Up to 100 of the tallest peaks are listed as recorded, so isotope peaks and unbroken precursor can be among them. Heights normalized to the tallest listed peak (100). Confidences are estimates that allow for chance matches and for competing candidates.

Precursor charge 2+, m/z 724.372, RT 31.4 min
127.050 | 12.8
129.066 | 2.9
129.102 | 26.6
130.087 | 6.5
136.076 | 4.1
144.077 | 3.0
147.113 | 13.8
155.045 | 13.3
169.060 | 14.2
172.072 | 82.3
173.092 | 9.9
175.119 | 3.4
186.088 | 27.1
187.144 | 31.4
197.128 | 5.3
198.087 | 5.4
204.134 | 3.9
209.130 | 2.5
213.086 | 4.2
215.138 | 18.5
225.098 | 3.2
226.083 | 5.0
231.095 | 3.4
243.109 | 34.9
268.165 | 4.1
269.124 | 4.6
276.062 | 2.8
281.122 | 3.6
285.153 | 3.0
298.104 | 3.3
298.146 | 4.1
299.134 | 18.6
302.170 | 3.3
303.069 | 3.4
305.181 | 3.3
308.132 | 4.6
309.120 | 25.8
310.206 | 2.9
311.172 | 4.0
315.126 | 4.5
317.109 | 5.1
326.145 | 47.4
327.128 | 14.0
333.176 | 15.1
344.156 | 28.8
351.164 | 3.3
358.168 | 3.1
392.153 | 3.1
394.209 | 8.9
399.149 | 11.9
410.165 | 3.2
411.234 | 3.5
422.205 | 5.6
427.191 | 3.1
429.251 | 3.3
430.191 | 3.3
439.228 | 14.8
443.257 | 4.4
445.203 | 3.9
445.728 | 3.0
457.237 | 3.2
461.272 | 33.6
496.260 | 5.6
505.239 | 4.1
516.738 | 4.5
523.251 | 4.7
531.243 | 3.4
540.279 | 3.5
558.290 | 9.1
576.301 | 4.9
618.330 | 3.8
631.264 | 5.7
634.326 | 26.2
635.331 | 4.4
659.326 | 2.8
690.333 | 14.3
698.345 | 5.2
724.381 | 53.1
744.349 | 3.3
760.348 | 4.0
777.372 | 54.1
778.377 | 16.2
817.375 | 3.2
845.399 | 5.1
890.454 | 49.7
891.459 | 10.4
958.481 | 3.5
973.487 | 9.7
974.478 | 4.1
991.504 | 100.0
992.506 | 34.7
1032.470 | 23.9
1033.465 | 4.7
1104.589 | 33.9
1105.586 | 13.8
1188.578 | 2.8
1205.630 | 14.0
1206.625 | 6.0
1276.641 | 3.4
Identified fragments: 129.102 -> y1-H2O, 130.087 -> y1-NH3, 144.077 -> a2, 147.113 -> y1, 155.045 -> b2-NH3, 172.072 -> b2, 173.092 -> internal AT, 186.088 -> internal NA, 187.144 -> internal TI-CO, 197.128 -> internal TI-H2O, 215.138 -> internal TI, 225.098 -> b3-H2O, 226.083 -> b3-NH3, 243.109 -> b3, 302.170 -> internal TLS, 317.109 -> internal SND, 326.145 -> b4-H2O, 327.128 -> b4-NH3, 333.176 -> y3, 344.156 -> b4, 430.191 -> internal LSND, 439.228 -> b5-H2O, 443.257 -> y4-H2O, 445.203 -> internal SNDK, 445.728 -> y8++, 457.237 -> b5, 461.272 -> y4, 496.260 -> y9++, 540.279 -> b6-H2O, 558.290 -> b6, 576.301 -> y5, 690.333 -> y6, 760.348 -> y7-NH3, 777.372 -> y7, 778.377 -> y7 isotope, 890.454 -> y8, 891.459 -> y8 isotope, 973.487 -> y9-H2O, 974.478 -> y9-NH3, 991.504 -> y9, 992.506 -> y9 isotope, 1104.589 -> y10, 1105.586 -> y10 isotope, 1205.630 -> y11, 1206.625 -> y11 isotope
Best candidate: GNATITLSNDKGEK, 0.99
PTMs: none; Elemental formula: C59H102N18O24; Share of listed intensity explained: 70%; Cleavages seen: 11 of 13; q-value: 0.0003; Observed mass: 1446.729 Da; Residues the ladder does not order: G1-N2, G12-E13

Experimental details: Experimental condition: organism: human gut metagenome; material: feces. Proteins were cut into peptides with trypsin. Instrument used: Q Exactive HF.